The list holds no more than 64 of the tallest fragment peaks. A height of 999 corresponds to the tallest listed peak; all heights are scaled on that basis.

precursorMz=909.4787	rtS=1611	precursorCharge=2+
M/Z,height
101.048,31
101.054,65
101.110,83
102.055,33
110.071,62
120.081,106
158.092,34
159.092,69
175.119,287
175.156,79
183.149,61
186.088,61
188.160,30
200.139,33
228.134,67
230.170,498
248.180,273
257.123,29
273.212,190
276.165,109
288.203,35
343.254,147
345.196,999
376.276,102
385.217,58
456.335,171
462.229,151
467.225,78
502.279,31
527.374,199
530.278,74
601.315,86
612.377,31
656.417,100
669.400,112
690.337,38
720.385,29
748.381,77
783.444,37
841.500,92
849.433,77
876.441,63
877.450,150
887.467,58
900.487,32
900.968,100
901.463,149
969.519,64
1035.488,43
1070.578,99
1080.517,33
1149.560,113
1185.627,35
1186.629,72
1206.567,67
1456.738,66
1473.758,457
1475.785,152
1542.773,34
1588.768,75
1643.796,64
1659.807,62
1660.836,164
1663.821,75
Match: [+229.1629]-N[+0.9840]GQAFTWNGPINLR
Certainty: 99%
Modifications: a TMT 6/10/11-plex tag on the N-terminus and deamidation on N1 | Molecular formula: C79[13C]4H125N22[15N]O23 | Monoisotopic mass: 1816.9423 Da | Mass error: +0.3 ppm | Intensity explained: 56% | Bond coverage: 10 of 13 | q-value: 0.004 | Source protein: Queuine tRNA-ribosyltransferase (tgt, A0A5P6NCE1) | Position in protein: 281-294 | Protein's organism: Qipengyuania flava | Residues the ladder does not order: G2-Q3, P10-N12
Peak assignments: y1 +R at 175.12, y2 +L at 288.20, y5 +PIN at 612.38, y6 +G at 669.40, y7 +N at 783.44, y8 +W at 969.52, y9 +T at 1070.58, y13 at 1473.76, b1 +[+229.1629]-N[+0.9840] at 345.20, b3 +GQ at 530.28, b4 +A at 601.32, b5 +F at 748.38, b6 +T at 849.43, b8 +WN at 1149.56, b9 +G at 1206.57, y1-17 at 158.09, y3-17 at 385.22, y13-17 at 1456.74, a3 at 502.28, a5 at 720.39, precursor-18^2 at 900.49, precursor-17^2 at 900.97, internal-GQ at 186.09, internal-IN-28 at 200.14, internal-IN at 228.13, internal-GQA at 257.12, immonium F at 120.08, immonium W at 159.09, cleaved tag at 230.17, precursor-17^2 iso1 at 901.46

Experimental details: The sample was prepared from Qipengyuania flava. Cells lysed in 8 M urea with sonication, reduced, alkylated and digested with trypsin; TMT labelled; high-pH reversed-phase fractionation into 18 fractions; nanoLC-MS/MS on a Q Exactive Plus with an EASY-nLC 1000. Sample conditions: strain: 21-3; genome: CP032228; material: cells; genotype: wild type; medium: 2216E marine broth in artificial seawater. Digest: trypsin. The measurements used Q Exactive Plus as the mass spectrometer and HCD for fragmentation.